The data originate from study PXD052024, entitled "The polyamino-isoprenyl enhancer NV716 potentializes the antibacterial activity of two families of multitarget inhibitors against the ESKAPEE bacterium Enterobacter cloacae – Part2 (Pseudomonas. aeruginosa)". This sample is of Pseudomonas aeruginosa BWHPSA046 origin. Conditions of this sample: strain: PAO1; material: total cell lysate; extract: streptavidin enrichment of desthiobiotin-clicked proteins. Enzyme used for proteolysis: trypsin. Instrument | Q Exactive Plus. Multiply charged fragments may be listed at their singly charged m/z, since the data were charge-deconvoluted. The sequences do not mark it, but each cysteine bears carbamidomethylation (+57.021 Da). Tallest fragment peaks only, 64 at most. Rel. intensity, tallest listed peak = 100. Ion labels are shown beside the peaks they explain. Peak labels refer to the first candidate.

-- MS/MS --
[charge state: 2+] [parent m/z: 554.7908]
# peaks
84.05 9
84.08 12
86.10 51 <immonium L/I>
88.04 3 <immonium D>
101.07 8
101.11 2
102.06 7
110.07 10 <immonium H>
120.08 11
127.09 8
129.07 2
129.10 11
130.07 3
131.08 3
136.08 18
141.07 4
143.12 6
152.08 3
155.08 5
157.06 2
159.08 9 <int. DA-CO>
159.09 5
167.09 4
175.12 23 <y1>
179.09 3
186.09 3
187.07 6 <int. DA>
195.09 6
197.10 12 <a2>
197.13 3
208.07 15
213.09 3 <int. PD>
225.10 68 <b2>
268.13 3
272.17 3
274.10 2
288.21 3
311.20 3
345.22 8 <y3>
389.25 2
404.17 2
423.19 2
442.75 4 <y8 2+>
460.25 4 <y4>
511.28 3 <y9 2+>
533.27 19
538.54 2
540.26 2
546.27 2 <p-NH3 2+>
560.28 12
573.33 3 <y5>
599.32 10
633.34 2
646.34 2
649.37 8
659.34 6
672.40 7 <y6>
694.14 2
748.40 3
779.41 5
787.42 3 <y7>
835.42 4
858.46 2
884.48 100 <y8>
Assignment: SHPDVLDAVR (secure, 99%)
PTMs: none; Theoretical neutral mass: 1107.5673 Da; Precursor mass error: -0.2 ppm; Intensity explained: 56%; Bond coverage: 8 of 9; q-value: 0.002; Source protein: Glutamate-1-semialdehyde 2,1-aminomutase (hemL, P48247); Protein positions: 67-76; Species: Pseudomonas aeruginosa; Precursor neutral mass: 1107.567 Da; Stretches of unproven order: A8-V9